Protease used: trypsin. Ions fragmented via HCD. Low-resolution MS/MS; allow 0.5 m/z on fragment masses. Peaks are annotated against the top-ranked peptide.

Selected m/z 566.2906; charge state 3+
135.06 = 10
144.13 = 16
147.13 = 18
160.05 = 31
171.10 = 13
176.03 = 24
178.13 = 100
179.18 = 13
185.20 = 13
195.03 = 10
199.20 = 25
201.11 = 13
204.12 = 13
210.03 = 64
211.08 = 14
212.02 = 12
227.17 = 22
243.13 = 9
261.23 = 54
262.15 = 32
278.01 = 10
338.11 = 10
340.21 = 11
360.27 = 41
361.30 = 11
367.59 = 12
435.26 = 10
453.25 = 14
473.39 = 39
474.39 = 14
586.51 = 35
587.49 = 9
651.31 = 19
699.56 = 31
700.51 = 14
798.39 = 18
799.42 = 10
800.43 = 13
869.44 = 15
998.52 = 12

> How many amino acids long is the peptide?
16 residues in total.

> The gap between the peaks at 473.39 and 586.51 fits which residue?
The peaks are 113.12 apart, matching leucine or isoleucine (L/I) with residue mass 113.08.

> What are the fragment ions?
| m/z | ion |
|---|---|
| 147.13 | y1 +K |
| 204.12 | y2 +G |
| 261.23 | y3 +G |
| 360.27 | y4 +V |
| 473.39 | y5 +I |
| 586.51 | y6 +I |
| 699.56 | y7 +L |
| 199.20 | b2 +TP |
| 651.31 | b6 |
| 798.39 | b7 +M(+15.99) |
| 869.44 | b8 +A |
| 435.26 | b8++ |
| 998.52 | b9 +E |
| 243.13 | y3-H2O |
| 171.10 | a2 |
| 361.30 | y4 13C |
| 474.39 | y5 13C |
| 587.49 | y6 13C |
| 700.51 | y7 13C |
| 799.42 | b7 13C |

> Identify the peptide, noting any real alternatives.
TPHAEDM(+15.99)AELIIVGGK (0.99)

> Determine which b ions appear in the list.
b2, b6, b7, b8 and b9.

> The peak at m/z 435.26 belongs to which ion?
The signal at m/z 435.26 corresponds to b8++, namely the first 8 residues (TPHAEDMA), charge 2+.

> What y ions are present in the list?
y1, y2, y3, y4, y5, y6 and y7.